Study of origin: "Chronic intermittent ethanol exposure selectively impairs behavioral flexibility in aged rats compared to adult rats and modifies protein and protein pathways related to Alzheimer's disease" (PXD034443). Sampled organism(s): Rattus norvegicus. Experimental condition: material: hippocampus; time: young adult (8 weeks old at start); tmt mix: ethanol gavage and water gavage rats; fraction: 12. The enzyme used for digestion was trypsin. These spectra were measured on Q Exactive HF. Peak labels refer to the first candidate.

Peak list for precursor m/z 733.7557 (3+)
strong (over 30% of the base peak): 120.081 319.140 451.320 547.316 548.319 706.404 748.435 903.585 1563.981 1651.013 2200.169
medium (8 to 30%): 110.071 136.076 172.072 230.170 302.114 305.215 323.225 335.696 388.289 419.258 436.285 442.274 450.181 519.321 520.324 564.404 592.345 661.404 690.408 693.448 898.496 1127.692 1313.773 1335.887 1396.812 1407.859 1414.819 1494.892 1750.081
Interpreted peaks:
y1 +K[+304.2071] 451.320
y2 +I 564.404
y3 +E 693.448
y5 +PL 903.585
y6 +K[+304.2071] 1335.887
y8 +PM 1563.981
y9 +S 1651.013
y10 +V 1750.081
b2 +NG 172.072
b3 +F 319.140
b4 +M 450.181
b3-17 302.114
int. PMK[+304.2071] 661.404
int. SPMK[+304.2071] 748.435
imm F 120.081
tag ion 305.215
Plausible peptides:
1. NGFMVSPMK[+304.2071]PLEIK[+304.2071] (0.99)
Chemical formula: C88[13C]14H169N19[15N]4O25S2 | Monoisotopic mass: 2198.2452 Da | Explained intensity: 48% | Bonds covered: 10 of 13 | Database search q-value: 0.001 | Species: Rattus norvegicus | Neutral mass: 2198.245 Da | Order taken from the database: N1-G2, P7-M8, P10-L11